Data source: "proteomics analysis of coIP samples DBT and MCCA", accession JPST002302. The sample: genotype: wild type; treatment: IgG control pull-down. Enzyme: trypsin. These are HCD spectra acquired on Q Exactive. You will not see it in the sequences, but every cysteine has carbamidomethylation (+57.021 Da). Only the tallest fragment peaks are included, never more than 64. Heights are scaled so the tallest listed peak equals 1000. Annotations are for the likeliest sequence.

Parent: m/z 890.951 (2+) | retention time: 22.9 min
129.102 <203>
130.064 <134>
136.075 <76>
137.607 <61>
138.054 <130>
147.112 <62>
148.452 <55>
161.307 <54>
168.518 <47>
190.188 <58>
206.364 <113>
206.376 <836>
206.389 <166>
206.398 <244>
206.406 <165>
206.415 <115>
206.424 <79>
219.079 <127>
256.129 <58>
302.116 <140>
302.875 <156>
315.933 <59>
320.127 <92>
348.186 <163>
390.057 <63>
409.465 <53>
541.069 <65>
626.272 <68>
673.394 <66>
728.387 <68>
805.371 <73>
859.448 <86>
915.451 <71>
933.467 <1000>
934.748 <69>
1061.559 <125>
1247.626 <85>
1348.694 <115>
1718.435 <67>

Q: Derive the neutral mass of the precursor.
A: 1779.887 Da [(m/z − 1.00728) × 2].

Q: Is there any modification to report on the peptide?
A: Yes, report oxidation on M2.

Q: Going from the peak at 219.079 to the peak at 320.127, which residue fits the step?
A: The match is threonine (T): gap 101.048, residue mass 101.048.

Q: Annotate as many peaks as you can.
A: 147.112 -> y1, 348.186 -> y4, 626.272 -> y6, 933.467 -> y9, 1061.559 -> y10, 1247.626 -> y11, 1348.694 -> y12, 219.079 -> b2, 320.127 -> b3, 129.102 -> y1-H2O, 915.451 -> y9-H2O, 256.129 -> b3-CH4SO, 302.116 -> b3-H2O, 136.075 -> Y immonium

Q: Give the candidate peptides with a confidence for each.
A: AM(ox)TITWKPPLYDGGSK [almost certain]

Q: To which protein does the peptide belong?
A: Titin (Ttn, A2ASS6), residues 16384 to 16399.

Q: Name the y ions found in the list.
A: y1, y4, y6, y9, y10, y11 and y12.